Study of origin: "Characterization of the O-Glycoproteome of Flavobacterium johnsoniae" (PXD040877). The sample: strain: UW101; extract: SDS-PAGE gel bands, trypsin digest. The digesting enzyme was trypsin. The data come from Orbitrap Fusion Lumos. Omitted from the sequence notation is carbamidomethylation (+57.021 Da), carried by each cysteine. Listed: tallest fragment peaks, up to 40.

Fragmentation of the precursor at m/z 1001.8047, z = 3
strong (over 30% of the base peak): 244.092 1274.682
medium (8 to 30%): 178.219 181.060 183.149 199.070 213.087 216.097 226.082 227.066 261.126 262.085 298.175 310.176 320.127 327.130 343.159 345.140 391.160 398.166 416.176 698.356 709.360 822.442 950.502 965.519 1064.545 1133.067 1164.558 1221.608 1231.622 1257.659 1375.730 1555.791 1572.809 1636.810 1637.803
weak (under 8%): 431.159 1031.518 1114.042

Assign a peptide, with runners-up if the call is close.
NETAM[Oxidation]LTTFNEVNM[Oxidation]TPINQIRNEYK (0.99)

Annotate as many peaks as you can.
- 216.10: a2
- 226.08: b2-H2O
- 227.07: b2-NH3
- 244.09: b2
- 261.13: M[Oxidation]L internal
- 262.09: NM[Oxidation] internal
- 310.18: y2
- 320.13: TAM[Oxidation] internal
- 327.13: b3-H2O
- 343.16: NEV internal
- 345.14: b3
- 391.16: FNE internal
- 398.17: b4-H2O
- 416.18: b4
- 709.36: y5
- 822.44: y6
- 950.50: y7
- 1064.55: y8
- 1114.04: y18++
- 1164.56: y19++
- 1257.66: y10-NH3
- 1274.68: y10
- 1375.73: y11
- 1572.81: y13-CH4SO
- 1636.81: y13
- 1637.80: y13 13C